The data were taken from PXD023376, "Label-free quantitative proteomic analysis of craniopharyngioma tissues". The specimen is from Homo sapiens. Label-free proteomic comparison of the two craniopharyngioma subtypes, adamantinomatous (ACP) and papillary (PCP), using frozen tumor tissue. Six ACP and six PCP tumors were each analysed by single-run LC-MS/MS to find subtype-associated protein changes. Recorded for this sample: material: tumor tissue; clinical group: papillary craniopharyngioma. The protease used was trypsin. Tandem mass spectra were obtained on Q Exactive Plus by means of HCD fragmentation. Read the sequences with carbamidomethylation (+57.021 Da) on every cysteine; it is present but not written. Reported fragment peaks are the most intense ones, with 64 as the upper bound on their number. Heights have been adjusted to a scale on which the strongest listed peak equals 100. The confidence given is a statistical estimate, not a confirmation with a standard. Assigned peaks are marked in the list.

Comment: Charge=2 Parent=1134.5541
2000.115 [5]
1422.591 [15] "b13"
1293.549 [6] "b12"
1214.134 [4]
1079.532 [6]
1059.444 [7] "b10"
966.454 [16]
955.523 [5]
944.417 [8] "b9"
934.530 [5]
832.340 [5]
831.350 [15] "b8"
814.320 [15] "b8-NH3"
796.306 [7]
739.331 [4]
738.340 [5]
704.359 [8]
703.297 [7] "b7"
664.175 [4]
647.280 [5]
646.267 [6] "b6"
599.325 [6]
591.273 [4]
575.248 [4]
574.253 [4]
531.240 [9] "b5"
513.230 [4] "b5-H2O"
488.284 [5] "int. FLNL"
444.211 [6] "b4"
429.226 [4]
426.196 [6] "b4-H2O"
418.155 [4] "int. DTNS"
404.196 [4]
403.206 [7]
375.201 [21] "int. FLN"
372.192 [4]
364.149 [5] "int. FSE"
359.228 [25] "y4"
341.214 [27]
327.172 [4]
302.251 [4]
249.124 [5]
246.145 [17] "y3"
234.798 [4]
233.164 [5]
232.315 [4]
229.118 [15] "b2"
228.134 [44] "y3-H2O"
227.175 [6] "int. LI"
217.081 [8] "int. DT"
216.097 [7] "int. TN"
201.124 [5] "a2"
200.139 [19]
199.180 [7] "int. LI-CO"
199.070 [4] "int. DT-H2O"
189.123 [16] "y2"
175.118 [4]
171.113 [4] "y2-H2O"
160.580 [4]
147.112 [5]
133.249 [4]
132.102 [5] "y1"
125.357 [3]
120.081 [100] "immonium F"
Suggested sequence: LDTNSDGQLDFSEFLNLIGGL (confidence 99%)
Calculated monoisotopic mass: 2267.0958 Da
Share of listed intensity explained: 66%
Protein: Protein S100-A11 (S100A11, P31949)